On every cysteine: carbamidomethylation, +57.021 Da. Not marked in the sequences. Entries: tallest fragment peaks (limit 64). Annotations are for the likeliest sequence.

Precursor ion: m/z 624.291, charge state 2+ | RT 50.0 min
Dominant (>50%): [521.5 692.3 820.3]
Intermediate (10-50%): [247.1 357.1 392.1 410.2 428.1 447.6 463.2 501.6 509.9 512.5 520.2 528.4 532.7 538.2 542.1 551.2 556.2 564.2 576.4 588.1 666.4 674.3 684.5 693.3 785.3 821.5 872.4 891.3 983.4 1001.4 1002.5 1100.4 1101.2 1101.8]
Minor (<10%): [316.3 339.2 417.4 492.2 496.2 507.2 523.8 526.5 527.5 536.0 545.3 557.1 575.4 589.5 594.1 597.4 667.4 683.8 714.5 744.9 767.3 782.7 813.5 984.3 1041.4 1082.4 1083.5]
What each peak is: y2 247.1; y4 463.2; y5 564.2; y6 692.3; y7 820.3; y8 891.3; b4 357.1; b5 428.1; b6 556.2; b8 785.3; b9 872.4; b10 1001.4; b11 1100.4; y10-H2O 1041.4; b4-H2O 339.2; b5-H2O 410.2; b6-H2O 538.2; b8-H2O 767.3; b10-H2O 983.4; b11-H2O 1082.4; b6 isotope 557.1; y6 isotope 693.3; b10 isotope 1002.5
Likeliest peptide: STPAAQQTSEVE (99%)
Modified residues: none | Theoretical neutral mass: 1246.5677 Da | From protein: Cell fusion protein cfr1 (cfr1, Q92357) | Precursor neutral mass: 1246.567 Da | Order not fixed by the main ion series: S1-A4

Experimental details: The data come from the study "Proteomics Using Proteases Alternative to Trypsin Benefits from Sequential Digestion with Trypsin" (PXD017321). The biological source of the sample is Schizosaccharomyces pombe OY26. Cells lysed in RIPA with protease inhibitors, short in-gel run on 4-12% Bis-Tris gel, reduction/alkylation, in-gel digestion (AspN or GluC, 16 h), C18 StageTip desalting; nanoLC C18 110 min gradient, Orbitrap Elite, top-20 CID in ion trap. Conditions of this sample: strain: oy26; material: whole cell lysate; extract: in-gel digest with GluC. The proteins had been digested by Glu-C. The spectra come from LTQ Orbitrap Elite, and fragmentation was by CID. Fragment masses are of low resolution, good to about 0.5 m/z.